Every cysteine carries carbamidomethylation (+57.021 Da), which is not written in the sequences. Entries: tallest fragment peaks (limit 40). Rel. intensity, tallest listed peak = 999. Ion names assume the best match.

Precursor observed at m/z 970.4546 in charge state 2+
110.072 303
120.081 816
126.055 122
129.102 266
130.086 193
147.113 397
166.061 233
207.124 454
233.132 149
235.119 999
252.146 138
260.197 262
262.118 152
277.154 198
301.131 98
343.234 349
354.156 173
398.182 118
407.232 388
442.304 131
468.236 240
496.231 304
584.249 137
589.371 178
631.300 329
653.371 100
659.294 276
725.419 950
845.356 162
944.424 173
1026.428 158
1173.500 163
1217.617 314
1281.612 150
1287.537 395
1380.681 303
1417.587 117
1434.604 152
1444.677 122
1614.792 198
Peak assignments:
* 147.113 = y1 +K
* 260.197 = y2 +I
* 407.232 = y3 +M(+15.99)
* 653.371 = y5 +FV
* 1281.612 = y11
* 1444.677 = y12 +Y
* 262.118 = b3 +GGF
* 496.231 = b5 +PH
* 659.294 = b6 +Y
* 845.356 = b8 +GE
* 944.424 = b9 +V
* 1287.537 = b12 +NND
* 1434.604 = b13 +F
* 129.102 = y1-H2O
* 130.086 = y1-NH3
* 343.234 = y3-CH4SO
* 442.304 = y4-CH4SO
* 589.371 = y5-CH4SO
* 1217.617 = y11-CH4SO
* 1380.681 = y12-CH4SO
* 1614.792 = y14-CH4SO
* 1417.587 = b13-NH3
* 468.236 = a5
* 631.300 = a6
* 207.124 = int. PH-CO
* 235.119 = int. PH
* 301.131 = int. HY
* 398.182 = int. PHY
* 584.249 = int. PHYGE
* 110.072 = imm H
* 120.081 = imm F
Peptide matches:
  GGFPHYGEVNNDFVM(+15.99)IK (99%)
Modifications: oxidation on M15
Monoisotopic mass: 1938.8934 Da
Error: +0.6 ppm
Bonds covered: 10 of 16
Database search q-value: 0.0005
From protein: Ribosomal protein L3 (LOC118273128, Q8WQI9)
Protein positions: 318-334
Taxon: Spodoptera frugiperda
Measured neutral mass: 1938.895 Da
Stretches of unproven order: G1-F3, P4-H5, G7-E8, N10-D12

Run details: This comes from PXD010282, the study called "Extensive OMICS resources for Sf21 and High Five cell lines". The study covers Spodoptera frugiperda and Trichoplusia ni. Proteolytic enzyme: trypsin. The peak lists were processed by MaxQuant, which moves fragments of known charge to their 1+ m/z.